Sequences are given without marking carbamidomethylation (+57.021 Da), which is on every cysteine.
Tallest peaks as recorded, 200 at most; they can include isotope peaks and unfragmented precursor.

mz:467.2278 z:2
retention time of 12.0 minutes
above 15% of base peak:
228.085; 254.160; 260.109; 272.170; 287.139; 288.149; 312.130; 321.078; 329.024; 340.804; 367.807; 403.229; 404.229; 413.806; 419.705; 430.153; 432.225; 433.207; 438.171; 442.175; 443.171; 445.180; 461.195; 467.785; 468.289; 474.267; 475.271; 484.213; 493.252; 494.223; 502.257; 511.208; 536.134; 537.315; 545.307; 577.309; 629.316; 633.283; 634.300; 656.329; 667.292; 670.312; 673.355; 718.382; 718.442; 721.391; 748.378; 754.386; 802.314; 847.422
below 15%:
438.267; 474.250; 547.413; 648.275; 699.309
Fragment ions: 403.23 (y3 +VER), 474.27 (y4 +A), 545.31 (y5 +A), 673.36 (y6 +Q), 287.14 (y2-NH3), 656.33 (y6-NH3), 442.18 (b4-H2O), 404.23 (y3 13C), 475.27 (y4 13C)
Best hit: EMQAAVER
Reliability: 0.98
Modified residues: none
Formula: C37H64N12O14S
Precursor mass error: +2.7 ppm
Matched intensity: 27%
Observed mass: 932.441 Da

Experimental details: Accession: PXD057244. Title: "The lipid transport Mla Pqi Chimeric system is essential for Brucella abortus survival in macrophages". Sample: Brucella abortus. Experimental condition: material: cell lysate; extract: Strep-tag affinity pull-down of MpcA (MagStrep XT beads). Digestion enzyme: trypsin. Tandem mass spectra were obtained on timsTOF Pro.